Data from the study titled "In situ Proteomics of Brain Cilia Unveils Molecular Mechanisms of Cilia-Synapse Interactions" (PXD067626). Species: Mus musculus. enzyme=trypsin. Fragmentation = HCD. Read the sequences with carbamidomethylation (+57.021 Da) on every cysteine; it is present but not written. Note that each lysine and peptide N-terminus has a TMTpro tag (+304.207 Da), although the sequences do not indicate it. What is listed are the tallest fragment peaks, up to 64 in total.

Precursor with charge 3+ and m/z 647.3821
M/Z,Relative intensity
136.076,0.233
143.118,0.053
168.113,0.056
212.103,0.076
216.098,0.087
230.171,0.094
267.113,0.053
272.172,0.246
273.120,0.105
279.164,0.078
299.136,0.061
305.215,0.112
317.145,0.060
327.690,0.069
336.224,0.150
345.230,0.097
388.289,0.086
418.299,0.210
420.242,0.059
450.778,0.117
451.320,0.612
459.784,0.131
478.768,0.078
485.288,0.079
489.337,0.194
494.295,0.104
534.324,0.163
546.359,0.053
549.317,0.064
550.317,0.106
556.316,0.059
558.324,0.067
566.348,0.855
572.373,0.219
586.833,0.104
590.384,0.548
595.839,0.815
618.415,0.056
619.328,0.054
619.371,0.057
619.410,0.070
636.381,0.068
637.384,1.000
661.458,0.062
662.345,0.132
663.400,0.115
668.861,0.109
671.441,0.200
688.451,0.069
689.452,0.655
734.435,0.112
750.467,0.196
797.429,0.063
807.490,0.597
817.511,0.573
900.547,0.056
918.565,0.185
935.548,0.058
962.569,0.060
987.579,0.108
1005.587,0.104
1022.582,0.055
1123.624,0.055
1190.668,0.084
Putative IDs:
- IATVQTSQGLADK 99%
Modified residues: only the fixed ones | Calculated monoisotopic mass: 1939.1235 Da | Error: +0.5 ppm | Cleavages seen: 12 of 12 | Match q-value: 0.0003 | Protein's organism: Mus musculus | Residues the ladder does not order: none
Assignments: 451.320 y_1 | 566.348 y_2 | 637.384 y_3 | 750.467 y_4 | 807.490 y_5 | 935.548 y_6 | 1022.582 y_7 | 1123.624 y_8 | 418.299 b_1 | 489.337 b_2 | 590.384 b_3 | 689.452 b_4 | 817.511 b_5 | 918.565 b_6 | 1005.587 b_7 | 1190.668 b_9 | 549.317 y_2-NH3 | 619.371 y_3-H2O | 572.373 b_3-H2O | 671.441 b_4-H2O | 900.547 b_6-H2O | 987.579 b_7-H2O | 661.458 a_4 | 216.098 internal SQ | 273.120 internal SQG | 299.136 internal QTS-H2O | 317.145 internal QTS | 305.215 cleaved tag